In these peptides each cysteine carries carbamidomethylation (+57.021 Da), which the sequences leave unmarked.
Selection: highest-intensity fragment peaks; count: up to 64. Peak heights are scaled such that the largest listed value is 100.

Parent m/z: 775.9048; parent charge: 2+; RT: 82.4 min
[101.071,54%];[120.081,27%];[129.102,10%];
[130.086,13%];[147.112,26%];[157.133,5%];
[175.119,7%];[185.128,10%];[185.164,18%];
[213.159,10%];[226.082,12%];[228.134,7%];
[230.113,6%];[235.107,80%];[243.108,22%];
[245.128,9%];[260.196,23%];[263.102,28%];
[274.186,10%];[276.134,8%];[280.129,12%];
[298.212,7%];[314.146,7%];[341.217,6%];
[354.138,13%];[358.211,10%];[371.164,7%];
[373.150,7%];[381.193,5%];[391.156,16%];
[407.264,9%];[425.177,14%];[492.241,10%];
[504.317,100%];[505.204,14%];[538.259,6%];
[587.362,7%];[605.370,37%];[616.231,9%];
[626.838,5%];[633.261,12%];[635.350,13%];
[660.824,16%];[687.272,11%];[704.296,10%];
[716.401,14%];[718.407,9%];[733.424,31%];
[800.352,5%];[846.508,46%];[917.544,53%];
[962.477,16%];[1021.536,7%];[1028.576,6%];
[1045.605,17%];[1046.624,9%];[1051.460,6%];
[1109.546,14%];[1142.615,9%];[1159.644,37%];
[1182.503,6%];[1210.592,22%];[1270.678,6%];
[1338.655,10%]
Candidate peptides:
1. IVQTFDELLTSER (95%)
PTMs: none | Theoretical neutral mass: 1549.7988 Da | Error: -2.4 ppm | Bonds covered: 7 of 12 | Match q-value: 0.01
Peak identities: 101.071 -> Imm-Q | 120.081 -> Imm-F | 175.119 -> y1 | 185.164 -> a2 | 213.159 -> b2 | 341.217 -> b3 | 492.241 -> y4 | 660.824 -> y11-18^2 | 718.407 -> y6 | 962.477 -> y8 | 1109.546 -> y9 | 1142.615 -> b10-18 | 1210.592 -> y10 | 1338.655 -> y11
Another precursor seems to contribute: DFQNQALQTPFLK [z=2] - 147.112 -> y1 | 260.196 -> y2 | 263.102 -> b2 | 407.264 -> y3 | 504.317 -> y4 | 505.204 -> b4 | 633.261 -> b5 | 704.296 -> b6 | 733.424 -> y6 | 846.508 -> y7 | 917.544 -> y8 | 1045.605 -> y9 | 1159.644 -> y10

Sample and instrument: The sample was prepared from Marchantia polymorpha. Conditions of this sample: run type: fraction series; material: thallus with rhizoids; pooled conditions: Tak-1, Tak-2, Mpfer-1, Mpmri-1; extract: strong cation exchange fractionation; fraction: SCX fraction 5. The protease used was trypsin. Run on Q Exactive Plus, fragmented with HCD.